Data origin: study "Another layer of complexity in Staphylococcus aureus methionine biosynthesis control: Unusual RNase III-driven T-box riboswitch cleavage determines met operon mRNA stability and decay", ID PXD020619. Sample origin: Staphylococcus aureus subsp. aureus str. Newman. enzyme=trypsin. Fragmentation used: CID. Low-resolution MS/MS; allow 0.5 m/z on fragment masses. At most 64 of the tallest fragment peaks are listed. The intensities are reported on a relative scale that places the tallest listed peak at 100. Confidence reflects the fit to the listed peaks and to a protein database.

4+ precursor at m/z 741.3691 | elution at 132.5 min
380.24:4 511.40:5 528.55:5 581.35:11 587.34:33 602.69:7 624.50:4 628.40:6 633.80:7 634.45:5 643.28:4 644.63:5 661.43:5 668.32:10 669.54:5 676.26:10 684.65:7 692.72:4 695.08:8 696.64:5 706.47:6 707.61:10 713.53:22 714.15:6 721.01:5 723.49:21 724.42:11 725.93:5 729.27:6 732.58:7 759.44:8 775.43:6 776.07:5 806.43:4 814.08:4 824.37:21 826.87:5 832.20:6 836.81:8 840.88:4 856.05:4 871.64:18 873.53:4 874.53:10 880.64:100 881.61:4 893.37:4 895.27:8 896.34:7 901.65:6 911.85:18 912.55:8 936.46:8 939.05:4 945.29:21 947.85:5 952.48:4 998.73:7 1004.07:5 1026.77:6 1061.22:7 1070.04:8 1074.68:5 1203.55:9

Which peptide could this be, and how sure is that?
1. FLDEYGVSYEPIDIVQHTPTINEFK(+8.01) (confidence 0.99)

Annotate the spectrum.
- 380.24: y6++
- 587.34: y15+++
- 668.32: b5
- 707.61: b12++
- 759.44: y6
- 775.43: y13++
- 806.43: b7-H2O
- 824.37: b7
- 880.64: y15++
- 945.29: y16++
- 1070.04: y18++
- 1203.55: b10